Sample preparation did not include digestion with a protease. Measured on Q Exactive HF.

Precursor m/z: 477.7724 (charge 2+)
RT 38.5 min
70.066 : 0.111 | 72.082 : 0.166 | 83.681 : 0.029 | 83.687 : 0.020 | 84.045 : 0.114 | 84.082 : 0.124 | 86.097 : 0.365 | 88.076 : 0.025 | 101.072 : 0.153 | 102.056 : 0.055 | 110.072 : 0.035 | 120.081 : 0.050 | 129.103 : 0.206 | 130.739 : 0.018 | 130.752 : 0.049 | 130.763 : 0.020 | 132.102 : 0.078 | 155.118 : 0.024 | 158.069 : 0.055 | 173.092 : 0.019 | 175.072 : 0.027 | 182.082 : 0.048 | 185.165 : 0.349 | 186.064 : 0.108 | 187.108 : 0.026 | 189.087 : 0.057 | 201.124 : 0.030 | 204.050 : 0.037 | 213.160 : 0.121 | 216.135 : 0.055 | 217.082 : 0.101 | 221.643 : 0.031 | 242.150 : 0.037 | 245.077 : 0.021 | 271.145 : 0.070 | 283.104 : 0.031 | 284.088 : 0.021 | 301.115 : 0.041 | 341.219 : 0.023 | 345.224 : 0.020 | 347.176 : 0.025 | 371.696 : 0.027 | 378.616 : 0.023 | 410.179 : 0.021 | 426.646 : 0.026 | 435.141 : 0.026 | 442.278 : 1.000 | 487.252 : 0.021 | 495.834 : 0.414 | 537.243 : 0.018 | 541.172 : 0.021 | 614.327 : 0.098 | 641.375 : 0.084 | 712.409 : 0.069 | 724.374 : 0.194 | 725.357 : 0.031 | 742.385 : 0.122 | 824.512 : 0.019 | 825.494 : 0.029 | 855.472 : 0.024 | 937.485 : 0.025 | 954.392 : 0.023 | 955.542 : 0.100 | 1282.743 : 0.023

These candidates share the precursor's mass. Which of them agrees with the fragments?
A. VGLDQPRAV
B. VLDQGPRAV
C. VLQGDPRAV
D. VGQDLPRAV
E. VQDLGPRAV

C. b and y ion matches: 4 for A, 7 for B, 9 for C, 4 for D and 4 for E.

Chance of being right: 99%
Marked peaks:
ion	m/z
y4	442.278
Imm-L/I	86.097
a2	185.165
y7-18	724.374
Imm-V	72.082
Imm-Q	101.072
y7	742.385
b2	213.160
Imm-Q-17	84.045
Imm-P	70.066
y6	614.327
int(QGD)	301.115
int(LQ)	242.150
y7-17	725.357
y4^2+	221.643
y7^2+	371.696
y8	855.472
b3	341.219
y3	345.224